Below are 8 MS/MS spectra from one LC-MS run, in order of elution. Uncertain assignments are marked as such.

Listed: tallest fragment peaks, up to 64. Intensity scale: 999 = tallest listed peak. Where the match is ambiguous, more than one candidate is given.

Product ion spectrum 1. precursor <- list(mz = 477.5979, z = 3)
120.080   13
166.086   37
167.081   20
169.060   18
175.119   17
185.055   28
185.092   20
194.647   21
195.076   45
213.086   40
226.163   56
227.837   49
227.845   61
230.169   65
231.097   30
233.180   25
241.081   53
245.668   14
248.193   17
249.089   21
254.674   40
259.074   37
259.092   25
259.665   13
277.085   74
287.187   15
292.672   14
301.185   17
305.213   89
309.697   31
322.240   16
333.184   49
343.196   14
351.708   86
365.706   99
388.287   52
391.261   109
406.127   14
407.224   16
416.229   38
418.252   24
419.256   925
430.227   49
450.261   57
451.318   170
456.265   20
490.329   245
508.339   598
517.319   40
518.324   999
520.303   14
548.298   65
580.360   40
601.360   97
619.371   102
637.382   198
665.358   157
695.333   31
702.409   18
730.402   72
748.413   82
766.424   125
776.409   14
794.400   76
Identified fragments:
451.318  y1
226.163  y1^2
508.339  y2
254.674  y2^2
637.382  y3
766.424  y4
419.256  b1
518.324  b2
665.358  b3
794.400  b4
619.371  y3-H2O
748.413  y4-H2O
601.360  b3-CH4SO
730.402  b4-CH4SO
391.261  a1
490.329  a2
456.265  p-CH4SO^3
231.097  internal EE-CO
241.081  internal EE-H2O
249.089  internal M(ox)E-CO
259.074  internal M(ox)E-H2O
259.092  internal EE
277.085  internal M(ox)E
406.127  internal M(ox)EE
305.213  tag ion
Top candidate: (tmtpro)-NVM(ox)EEGK(tmtpro)
ID confidence: confident, 99%
Elemental formula: C48[13C]14H105N11[15N]4O20S
Intensity explained: 77%

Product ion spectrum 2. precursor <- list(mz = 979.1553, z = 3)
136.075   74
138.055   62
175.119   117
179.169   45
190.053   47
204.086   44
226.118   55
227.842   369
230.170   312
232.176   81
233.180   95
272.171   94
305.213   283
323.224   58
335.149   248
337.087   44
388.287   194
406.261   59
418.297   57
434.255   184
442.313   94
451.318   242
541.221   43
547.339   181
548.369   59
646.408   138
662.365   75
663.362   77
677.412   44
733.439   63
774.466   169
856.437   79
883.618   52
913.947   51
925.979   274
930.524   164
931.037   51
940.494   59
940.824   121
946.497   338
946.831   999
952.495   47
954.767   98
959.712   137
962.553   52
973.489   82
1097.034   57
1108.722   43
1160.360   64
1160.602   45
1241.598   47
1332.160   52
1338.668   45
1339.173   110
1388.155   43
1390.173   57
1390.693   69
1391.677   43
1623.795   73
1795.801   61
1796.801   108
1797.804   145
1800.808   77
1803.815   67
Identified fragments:
451.318  y1
883.618  y2
442.313  y2^2
434.255  b1
547.339  b2
646.408  b3
733.439  b4
406.261  a1
946.497  p-H3PO4^3
305.213  tag ion
946.831  p-H3PO4^3 13C
Top candidate: (tmtpro)-ELVSS(ph)SSSGSDSDSEVDK(tmtpro)K(tmtpro)
ID confidence: doubtful, 30%
Alternatives: (tmtpro)-ELVSSS(ph)SSGSDSDSEVDK(tmtpro)K(tmtpro) [doubtful, 20%]; (tmtpro)-ELVSSSS(ph)SGSDSDSEVDK(tmtpro)K(tmtpro) [doubtful, 10%]; (tmtpro)-ELVSSSSS(ph)GSDSDSEVDK(tmtpro)K(tmtpro) [doubtful, 10%]; anything else [doubtful, 30%]
The site of the modification is ambiguous.

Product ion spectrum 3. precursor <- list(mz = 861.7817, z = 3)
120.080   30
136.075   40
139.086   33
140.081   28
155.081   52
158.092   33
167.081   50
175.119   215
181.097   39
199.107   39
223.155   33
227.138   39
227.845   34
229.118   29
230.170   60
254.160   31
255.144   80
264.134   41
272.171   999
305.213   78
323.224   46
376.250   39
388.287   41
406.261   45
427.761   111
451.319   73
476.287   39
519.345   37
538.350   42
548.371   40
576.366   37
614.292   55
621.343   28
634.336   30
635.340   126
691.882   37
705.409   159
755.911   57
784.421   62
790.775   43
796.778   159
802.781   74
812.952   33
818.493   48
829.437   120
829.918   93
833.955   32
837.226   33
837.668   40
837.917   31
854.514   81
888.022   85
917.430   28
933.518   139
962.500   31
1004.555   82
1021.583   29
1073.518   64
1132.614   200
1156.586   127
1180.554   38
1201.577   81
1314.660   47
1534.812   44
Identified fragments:
175.119  y1
272.171  y2
917.430  y8
1073.518  y10
1201.577  y11
1314.660  y12
406.261  b1
519.345  b2
576.366  b3
705.409  b4
818.493  b5
933.518  b6
1004.555  b7
1132.614  b8
635.340  b9^2
691.882  b10^2
755.911  b11^2
784.421  b12^2
833.955  b13^2
962.500  b15^2
1156.586  b19^2
158.092  y1-NH3
254.160  y2-H2O
255.144  y2-NH3
548.371  a3
229.118  internal ID
305.213  tag ion
Top candidate: (tmtpro)-TLGEIDAQHIQGVQETATDPR
ID confidence: confident, 99%
Elemental formula: C103[13C]7H180N30[15N]2O39
Intensity explained: 60%

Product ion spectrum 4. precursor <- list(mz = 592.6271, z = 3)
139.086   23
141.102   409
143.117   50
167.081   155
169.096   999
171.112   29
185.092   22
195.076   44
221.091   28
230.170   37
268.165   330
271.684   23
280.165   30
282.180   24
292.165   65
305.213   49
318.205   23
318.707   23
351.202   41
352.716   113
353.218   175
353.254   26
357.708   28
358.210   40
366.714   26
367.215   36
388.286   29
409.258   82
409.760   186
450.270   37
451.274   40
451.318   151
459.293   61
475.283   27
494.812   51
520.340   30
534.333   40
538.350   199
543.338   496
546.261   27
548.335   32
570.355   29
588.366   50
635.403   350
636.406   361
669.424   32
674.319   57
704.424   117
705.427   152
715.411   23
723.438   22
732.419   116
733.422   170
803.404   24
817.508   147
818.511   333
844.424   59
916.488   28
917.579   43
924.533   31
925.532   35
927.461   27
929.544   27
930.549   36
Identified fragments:
546.261  y4
674.319  y5
844.424  y7
927.461  y8-CH4SO
475.283  b2-H3PO4
588.366  b3-H3PO4
305.213  tag ion
Top candidate: (tmtpro)-S(ph)TLVM(ox)GIQQENR
ID confidence: tentative, 45%
Alternatives: (tmtpro)-ST(ph)LVM(ox)GIQQENR [tentative, 45%]
The site of the modification is ambiguous.

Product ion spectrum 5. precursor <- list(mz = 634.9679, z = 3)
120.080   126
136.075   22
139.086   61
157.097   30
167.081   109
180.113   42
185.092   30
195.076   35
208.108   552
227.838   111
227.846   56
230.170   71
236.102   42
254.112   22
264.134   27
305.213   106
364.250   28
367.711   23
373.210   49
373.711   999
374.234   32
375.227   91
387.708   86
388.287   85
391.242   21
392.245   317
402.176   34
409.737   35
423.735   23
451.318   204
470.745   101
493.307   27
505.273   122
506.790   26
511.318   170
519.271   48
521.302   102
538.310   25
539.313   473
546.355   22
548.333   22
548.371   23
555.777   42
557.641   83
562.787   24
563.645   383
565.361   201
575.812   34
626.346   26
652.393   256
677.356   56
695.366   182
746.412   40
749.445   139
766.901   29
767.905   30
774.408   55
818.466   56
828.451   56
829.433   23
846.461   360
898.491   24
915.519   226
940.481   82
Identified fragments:
451.318  y1
565.361  y2
652.393  y3
749.445  y4
375.227  y4^2
555.777  y7^2
392.245  b1
539.313  b2
626.346  b3
548.333  y2-NH3
818.466  y5-H3PO4
409.737  y5-H3PO4^2
915.519  y6-H3PO4
506.790  y7-H3PO4^2
521.302  b2-H2O
695.366  b4-H3PO4
364.250  a1
511.318  a2
120.080  Imm-F
305.213  tag ion
Top candidate: (tmtpro)-SFSS(ph)PPS(ph)PSNK(tmtpro)
ID confidence: confident, 99%
Elemental formula: C65[13C]14H127N15[15N]4O30P2
Intensity explained: 40%

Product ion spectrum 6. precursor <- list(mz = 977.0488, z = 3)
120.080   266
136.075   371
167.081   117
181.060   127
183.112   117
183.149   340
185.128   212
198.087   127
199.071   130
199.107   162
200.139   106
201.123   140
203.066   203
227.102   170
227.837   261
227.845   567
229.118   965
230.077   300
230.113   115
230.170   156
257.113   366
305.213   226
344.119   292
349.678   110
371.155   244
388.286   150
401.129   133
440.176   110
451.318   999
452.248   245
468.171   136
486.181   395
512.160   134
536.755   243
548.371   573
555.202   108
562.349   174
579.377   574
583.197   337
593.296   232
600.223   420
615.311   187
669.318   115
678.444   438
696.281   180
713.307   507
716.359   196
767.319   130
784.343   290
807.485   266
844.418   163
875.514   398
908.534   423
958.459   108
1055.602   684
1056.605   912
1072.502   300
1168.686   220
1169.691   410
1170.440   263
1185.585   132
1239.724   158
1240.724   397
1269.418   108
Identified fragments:
452.248  b1
615.311  b2
716.359  b3
844.418  b4
958.459  b5
1072.502  b6
1185.585  b7
203.066  y2-H2O
136.075  Imm-Y
305.213  tag ion
Top candidate: (tmtpro)-M(ox)YTQNNIQS(ph)YPIGEDEES(ph)ESD
ID confidence: doubtful, 30%
Alternatives: (tmtpro)-M(ox)YTQNNIQS(ph)YPIGEDEESES(ph)D [doubtful, 25%]; (tmtpro)-M(ox)YTQNNIQSYPIGEDEES(ph)ES(ph)D [doubtful, 20%]; anything else [doubtful, 25%]
The site of the modification is ambiguous.

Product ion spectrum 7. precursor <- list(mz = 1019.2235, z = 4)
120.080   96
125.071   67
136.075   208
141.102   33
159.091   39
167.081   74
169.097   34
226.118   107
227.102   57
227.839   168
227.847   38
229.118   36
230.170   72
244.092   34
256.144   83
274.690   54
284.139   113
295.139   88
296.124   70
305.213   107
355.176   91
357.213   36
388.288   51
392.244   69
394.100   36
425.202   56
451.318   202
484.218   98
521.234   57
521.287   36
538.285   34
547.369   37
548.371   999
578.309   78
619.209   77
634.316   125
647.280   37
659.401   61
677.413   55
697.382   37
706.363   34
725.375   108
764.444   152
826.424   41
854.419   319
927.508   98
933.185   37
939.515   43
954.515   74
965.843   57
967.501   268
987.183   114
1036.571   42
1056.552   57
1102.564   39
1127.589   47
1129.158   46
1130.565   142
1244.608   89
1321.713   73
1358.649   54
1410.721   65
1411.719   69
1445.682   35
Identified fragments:
451.318  y1
548.371  y2
274.690  y2^2
677.413  y3
764.444  y4
927.508  y5
1056.552  y6
1127.589  y7
1410.721  y9
392.244  b1
521.287  b2
578.309  b3
725.375  b4
854.419  b5
967.501  b6
1130.565  b7
1244.608  b8
1358.649  b9
1445.682  b10
659.401  y3-H2O
697.382  a4
826.424  a5
1102.564  a7
226.118  internal PQ
227.102  internal PE
256.144  internal PW-CO
284.139  internal PW
355.176  internal PWA
394.100  internal S(ph)PE
484.218  internal PWAE
647.280  internal PWAEY
120.080  Imm-F
136.075  Imm-Y
159.091  Imm-W
305.213  tag ion
1411.719  y9 13C
Top candidate: (tmtpro)-SEGFELYNNSTQNGS(ph)PESPQLPWAEYSEPK(tmtpro)
ID confidence: tentative, 40%
Alternatives: (tmtpro)-SEGFELYNNSTQNGSPES(ph)PQLPWAEYSEPK(tmtpro) [tentative, 40%]; (tmtpro)-SEGFELYNNST(ph)QNGSPESPQLPWAEYSEPK(tmtpro) [doubtful, 5%]
The site of the modification is ambiguous.

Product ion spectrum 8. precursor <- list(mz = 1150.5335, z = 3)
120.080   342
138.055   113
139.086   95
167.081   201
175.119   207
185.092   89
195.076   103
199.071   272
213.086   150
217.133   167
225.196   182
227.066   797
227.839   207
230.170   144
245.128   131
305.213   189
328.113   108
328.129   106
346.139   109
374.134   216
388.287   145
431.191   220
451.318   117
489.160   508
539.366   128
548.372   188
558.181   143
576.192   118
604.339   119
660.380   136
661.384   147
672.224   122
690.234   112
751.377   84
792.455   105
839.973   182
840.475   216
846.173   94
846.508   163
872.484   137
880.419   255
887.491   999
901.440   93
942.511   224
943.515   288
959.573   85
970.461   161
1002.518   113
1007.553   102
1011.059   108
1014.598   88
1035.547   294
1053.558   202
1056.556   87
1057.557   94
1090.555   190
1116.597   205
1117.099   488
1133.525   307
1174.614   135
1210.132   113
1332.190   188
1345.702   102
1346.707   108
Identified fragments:
175.119  y1
604.339  y5
887.491  y8
1002.518  y9
839.973  y12^2
1116.597  y17^2
227.066  b2-H3PO4
374.134  b3-H3PO4
489.160  b4-H3PO4
576.192  b5-H3PO4
690.234  b6-H3PO4
328.113  internal DPD
431.191  internal PFAD
792.455  internal PFK(tmtpro)D
120.080  Imm-F
305.213  tag ion
840.475  y12^2 13C
1117.099  y17^2 13C
Top candidate: (ac)-S(ph)DFDSNPFADPDLNNPFK(tmtpro)DPSVTQVTR
ID confidence: fairly confident, 90%
Elemental formula: C142[13C]7H223N36[15N]2O54P
Intensity explained: 43%

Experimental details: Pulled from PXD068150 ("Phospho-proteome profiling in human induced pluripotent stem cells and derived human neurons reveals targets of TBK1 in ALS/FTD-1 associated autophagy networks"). The sample was taken from Homo sapiens. Sample conditions: method: TMTpro 18-plex, Orbitrap HCD MS2. The proteins underwent trypsin digestion. Dissociation method: HCD.